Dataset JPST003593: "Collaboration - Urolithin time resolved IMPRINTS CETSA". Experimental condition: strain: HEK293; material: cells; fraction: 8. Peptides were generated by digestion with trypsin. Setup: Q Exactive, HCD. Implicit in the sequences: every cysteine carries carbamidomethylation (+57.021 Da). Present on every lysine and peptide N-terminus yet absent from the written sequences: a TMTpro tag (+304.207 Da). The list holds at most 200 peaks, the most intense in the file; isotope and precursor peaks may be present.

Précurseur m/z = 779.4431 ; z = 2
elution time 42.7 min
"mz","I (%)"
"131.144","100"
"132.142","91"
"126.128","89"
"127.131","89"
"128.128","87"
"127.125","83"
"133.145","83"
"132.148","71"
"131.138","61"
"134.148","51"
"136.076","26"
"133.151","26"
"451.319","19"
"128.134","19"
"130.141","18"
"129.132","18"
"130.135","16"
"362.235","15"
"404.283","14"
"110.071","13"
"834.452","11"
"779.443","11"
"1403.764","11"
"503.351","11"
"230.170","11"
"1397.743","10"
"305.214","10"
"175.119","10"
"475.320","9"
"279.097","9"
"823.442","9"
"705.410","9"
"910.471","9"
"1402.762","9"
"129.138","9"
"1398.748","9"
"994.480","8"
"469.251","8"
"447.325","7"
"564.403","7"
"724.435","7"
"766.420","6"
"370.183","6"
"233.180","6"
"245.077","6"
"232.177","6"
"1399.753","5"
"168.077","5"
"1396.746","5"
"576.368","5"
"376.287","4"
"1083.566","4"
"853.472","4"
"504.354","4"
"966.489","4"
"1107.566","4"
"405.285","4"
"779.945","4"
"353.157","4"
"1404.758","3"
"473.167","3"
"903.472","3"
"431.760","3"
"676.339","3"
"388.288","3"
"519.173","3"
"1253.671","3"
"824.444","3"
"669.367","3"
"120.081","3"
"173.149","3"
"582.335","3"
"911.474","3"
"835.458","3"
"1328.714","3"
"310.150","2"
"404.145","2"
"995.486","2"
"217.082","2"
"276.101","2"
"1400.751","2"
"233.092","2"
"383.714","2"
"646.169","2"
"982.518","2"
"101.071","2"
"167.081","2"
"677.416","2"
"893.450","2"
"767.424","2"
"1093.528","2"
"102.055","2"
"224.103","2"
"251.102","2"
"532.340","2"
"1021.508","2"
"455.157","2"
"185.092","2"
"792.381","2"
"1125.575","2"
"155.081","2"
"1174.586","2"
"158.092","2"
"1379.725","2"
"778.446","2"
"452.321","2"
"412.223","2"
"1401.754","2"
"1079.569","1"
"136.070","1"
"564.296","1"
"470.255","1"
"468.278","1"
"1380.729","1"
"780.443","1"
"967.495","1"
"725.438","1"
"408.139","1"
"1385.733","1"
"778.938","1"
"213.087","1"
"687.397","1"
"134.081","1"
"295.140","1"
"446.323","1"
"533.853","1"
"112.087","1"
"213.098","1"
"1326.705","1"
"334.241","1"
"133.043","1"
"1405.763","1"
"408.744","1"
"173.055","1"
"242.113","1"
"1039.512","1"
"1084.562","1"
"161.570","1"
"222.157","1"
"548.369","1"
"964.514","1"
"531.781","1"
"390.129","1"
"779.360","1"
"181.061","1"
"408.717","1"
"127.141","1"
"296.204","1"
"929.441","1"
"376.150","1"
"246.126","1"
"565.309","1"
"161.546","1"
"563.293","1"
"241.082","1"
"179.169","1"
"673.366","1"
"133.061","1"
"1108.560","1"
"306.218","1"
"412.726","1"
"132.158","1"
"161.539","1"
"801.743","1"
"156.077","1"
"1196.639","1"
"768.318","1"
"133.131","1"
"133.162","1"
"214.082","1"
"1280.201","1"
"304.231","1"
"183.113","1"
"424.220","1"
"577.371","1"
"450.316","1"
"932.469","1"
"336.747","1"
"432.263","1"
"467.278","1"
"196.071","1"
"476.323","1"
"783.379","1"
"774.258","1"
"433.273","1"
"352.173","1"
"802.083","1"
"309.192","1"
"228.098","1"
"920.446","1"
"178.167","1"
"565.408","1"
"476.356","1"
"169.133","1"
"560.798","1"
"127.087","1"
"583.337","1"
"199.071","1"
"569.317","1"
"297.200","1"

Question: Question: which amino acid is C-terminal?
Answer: Lysine, K.

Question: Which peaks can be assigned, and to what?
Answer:
451.319	y1
564.403	y2
724.435	y3
853.472	y4
982.518	y5
1083.566	y6
362.235	b1
475.320	b2
576.368	b3
705.410	b4
834.452	b5
994.480	b6
1107.566	b7
964.514	y5-H2O
687.397	b4-H2O
334.241	a1
447.325	a2
548.369	a3
677.416	a4
966.489	a6
1079.569	a7
779.443	p++
102.055	immonium E
133.043	immonium C(cam)
305.214	cleaved tag
126.128	reporter ion
127.125	reporter ion
127.131	reporter ion
128.128	reporter ion
128.134	reporter ion
129.132	reporter ion
129.138	reporter ion
130.135	reporter ion
130.141	reporter ion
131.138	reporter ion
131.144	reporter ion
132.142	reporter ion
132.148	reporter ion
133.145	reporter ion
133.151	reporter ion
134.148	reporter ion
306.218	cleaved tag M+1
452.321	y1 M+1
476.323	b2 M+1
565.408	y2 M+1
577.371	b3 M+1
725.438	y3 M+1
779.945	p++ M+1
780.443	p++ M+2
835.458	b5 M+1
967.495	a6 M+1
995.486	b6 M+1
1084.562	y6 M+1
1108.560	b7 M+1

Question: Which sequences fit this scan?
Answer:
1) GITEECLK: near certain, 99%